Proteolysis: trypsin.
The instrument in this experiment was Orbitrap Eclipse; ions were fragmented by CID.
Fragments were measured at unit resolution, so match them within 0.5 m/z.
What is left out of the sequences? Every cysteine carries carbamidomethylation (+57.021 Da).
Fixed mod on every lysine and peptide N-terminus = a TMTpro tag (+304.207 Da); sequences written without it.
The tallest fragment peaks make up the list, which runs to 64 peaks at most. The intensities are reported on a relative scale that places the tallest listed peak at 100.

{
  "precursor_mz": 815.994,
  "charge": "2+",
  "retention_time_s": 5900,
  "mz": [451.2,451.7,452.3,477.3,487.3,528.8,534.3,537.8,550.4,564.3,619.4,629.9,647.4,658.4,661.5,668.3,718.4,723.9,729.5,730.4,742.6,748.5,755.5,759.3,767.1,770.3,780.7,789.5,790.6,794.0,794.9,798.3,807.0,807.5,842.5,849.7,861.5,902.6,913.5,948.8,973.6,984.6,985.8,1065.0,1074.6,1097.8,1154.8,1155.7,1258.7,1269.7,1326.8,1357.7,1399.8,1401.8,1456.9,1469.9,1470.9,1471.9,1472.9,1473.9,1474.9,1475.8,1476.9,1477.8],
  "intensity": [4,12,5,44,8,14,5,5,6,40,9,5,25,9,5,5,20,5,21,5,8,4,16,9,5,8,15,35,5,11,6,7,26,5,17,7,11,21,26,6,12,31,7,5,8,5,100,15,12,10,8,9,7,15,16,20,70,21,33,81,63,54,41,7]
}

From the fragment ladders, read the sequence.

The neutral mass calculated from the precursor m/z 815.994 and charge 2+ is 1629.973 Da.

y-ion series, C-terminus onward, starting at 19.018 (water plus a proton):
y 658.4: +639.4 = a gap of unknown composition
y 729.5: +71.1 = A
y 842.5: +113.0 = L/I
y 913.5: +71.0 = A
y 984.6: +71.1 = A
y 1097.8: +113.2 = L/I
y 1154.8: +57.0 = G
y 1269.7: +114.9 = D
Mass difference, last y ion to MH+: 361.3 = G with the terminal +304.21

In the b series, reading runs from the N-terminus and begins at a proton (1.007):
b2 477.3: +476.3 = tentatively A + T, or D + G, after taking off the terminal +304.21, order unknown
b3 534.3: +57.0 = G
b4 647.4: +113.1 = L/I
b5 718.4: +71.0 = A
b6 789.5: +71.1 = A
b7 902.6: +113.1 = L/I
b8 973.6: +71.0 = A
b9 1074.6: +101.0 = T
b11 1258.7: +184.1 = tentatively A + L/I, or P + S, order unknown
b12 1357.7: +99.0 = V
b13 1456.9: +99.2 = V
Between the last b ion and the whole peptide (MH+ - H2O): 156.1 = R

Putting the steps together: GDGLAALAT<184.1>VVR. This is not a full sequence. Leu and Ile weigh the same, so both are written L.

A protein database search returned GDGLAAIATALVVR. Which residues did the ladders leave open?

AL accounts for the 184.1 gap (calc. 184.121).
The whole peptide comes to 1629.974 Da, against 1629.973 measured.

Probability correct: 0.99
Identified fragments: 477.3 = b2; 534.3 = b3; 619.4 = a4; 647.4 = b4; 658.4 = y6; 718.4 = b5; 729.5 = y7; 730.4 = y7 M+1; 789.5 = b6; 790.6 = b6 M+1; 807.0 = parent-H2O^2; 842.5 = y8; 902.6 = b7; 913.5 = y9; 973.6 = b8; 984.6 = y10; 985.8 = y10 M+1; 1074.6 = b9; 1097.8 = y11; 1154.8 = y12; 1155.7 = y12 M+1; 1258.7 = b11; 1269.7 = y13; 1357.7 = b12; 1456.9 = b13